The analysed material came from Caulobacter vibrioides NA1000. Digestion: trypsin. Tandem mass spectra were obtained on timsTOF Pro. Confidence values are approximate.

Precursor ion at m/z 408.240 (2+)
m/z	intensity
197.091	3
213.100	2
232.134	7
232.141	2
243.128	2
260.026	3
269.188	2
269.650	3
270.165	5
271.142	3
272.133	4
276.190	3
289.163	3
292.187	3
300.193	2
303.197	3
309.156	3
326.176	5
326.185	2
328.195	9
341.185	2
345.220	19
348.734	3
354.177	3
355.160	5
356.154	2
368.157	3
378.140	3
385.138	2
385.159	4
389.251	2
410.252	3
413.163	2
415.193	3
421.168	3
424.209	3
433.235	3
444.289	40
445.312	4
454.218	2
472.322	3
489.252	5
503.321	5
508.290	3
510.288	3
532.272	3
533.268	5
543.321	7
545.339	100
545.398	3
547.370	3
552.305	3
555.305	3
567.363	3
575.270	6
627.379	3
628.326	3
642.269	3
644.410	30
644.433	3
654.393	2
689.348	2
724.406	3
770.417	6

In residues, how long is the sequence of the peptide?
A total of 8 residues.

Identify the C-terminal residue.
That is arginine (R).

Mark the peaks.
232.141 is y2+ | 271.142 is b3+ | 300.193 is VTV internal | 328.195 is y3-NH3+ | 345.220 is y3+ | 354.177 is b4-H2O+ | 355.160 is b4-NH3+ | 444.289 is y4+ | 545.339 is y5+ | 627.379 is y6-NH3+ | 644.410 is y6+

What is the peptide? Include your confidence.
GNVTVIGR (99%)

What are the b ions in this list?
b3.